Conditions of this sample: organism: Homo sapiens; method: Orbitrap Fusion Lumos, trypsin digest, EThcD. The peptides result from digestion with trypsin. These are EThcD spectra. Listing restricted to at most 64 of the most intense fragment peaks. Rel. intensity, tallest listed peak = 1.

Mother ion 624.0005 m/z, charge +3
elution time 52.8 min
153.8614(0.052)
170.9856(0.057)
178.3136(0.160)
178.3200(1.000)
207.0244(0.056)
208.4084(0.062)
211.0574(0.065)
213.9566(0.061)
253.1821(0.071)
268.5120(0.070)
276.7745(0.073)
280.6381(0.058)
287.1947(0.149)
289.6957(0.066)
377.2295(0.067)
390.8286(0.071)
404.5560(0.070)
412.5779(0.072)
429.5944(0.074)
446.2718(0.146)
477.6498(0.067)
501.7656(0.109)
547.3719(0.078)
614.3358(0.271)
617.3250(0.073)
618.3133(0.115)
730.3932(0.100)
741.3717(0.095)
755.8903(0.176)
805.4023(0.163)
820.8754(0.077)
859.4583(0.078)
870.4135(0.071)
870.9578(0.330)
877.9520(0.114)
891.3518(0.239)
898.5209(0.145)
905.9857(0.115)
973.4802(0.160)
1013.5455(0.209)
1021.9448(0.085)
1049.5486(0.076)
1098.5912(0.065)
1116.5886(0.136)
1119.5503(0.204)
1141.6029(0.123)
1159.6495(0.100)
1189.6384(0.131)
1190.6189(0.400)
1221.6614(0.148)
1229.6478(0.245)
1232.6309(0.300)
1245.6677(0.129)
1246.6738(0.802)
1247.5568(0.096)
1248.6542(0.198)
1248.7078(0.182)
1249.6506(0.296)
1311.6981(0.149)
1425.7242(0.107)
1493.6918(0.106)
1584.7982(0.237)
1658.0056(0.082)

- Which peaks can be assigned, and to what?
  287.1947 is z2 +RK; 730.3932 is z7; 973.4802 is z9 +DQ; 877.9520 is z16^2+; 755.8903 is b14^2+; 898.5209 is c8; 1013.5455 is c9 +D; 1141.6029 is c10 +Q; 1311.6981 is c12 +LG; 1584.7982 is c15 +DTG; 870.9578 is c16^2+ +R; 446.2718 is z4+1; 859.4583 is z8+1; 1425.7242 is c13-1; 618.3133 is precursor-17^3+

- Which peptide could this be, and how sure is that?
  VLMVLTSHDQLGDTGRK (confidence 99%)

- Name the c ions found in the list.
  c8, c9, c10, c12, c15 and c16.

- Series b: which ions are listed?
  b14.

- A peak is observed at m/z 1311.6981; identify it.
  That's c12 at m/z 1311.6981, in other words the first 12 residues (VLMVLTSHDQLG), charge 1+.

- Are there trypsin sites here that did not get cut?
  1 (after R16).